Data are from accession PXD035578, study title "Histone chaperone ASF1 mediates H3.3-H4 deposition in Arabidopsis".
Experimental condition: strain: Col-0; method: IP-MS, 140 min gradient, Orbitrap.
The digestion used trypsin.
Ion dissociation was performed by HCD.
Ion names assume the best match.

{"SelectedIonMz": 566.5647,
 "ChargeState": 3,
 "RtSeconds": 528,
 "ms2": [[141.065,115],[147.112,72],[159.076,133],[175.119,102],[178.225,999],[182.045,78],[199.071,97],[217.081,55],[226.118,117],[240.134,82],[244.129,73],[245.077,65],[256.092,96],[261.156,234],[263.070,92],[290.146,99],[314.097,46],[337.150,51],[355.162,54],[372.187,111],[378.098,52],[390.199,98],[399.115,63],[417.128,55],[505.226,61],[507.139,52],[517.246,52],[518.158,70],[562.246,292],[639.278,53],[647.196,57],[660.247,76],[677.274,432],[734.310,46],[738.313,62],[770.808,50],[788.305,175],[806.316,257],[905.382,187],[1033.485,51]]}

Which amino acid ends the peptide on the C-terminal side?
K, lysine.

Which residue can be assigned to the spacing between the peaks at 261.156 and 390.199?
The match is glutamate (E): gap 129.043, residue mass 129.043.

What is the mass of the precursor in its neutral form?
Taking the proton mass 1.00728 off the m/z and then multiplying by 3 gives 1696.672 Da.

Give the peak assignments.
141.065 is b2-H2O, 147.112 is y1, 159.076 is b2, 199.071 is int. TD-H2O, 217.081 is int. TD, 244.129 is y2-NH3, 245.077 is int. DE, 256.092 is b3-H2O, 261.156 is y2, 263.070 is int. DM[Oxidation], 372.187 is y3-H2O, 378.098 is int. DM[Oxidation]D, 390.199 is y3, 417.128 is int. EN[Deamidated]GD, 505.226 is y4, 507.139 is int. DM[Oxidation]DE, 517.246 is y9 2+, 518.158 is b5-H2O, 562.246 is y5, 639.278 is y11 2+, 647.196 is b6-H2O, 660.247 is y6-NH3, 677.274 is y6, 788.305 is y7-H2O, 806.316 is y7, 905.382 is y8, 1033.485 is y9

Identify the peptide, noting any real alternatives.
1. GTDM[Oxidation]DEKVEN[Deamidated]GDENK, probability 99%

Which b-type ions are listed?
b2.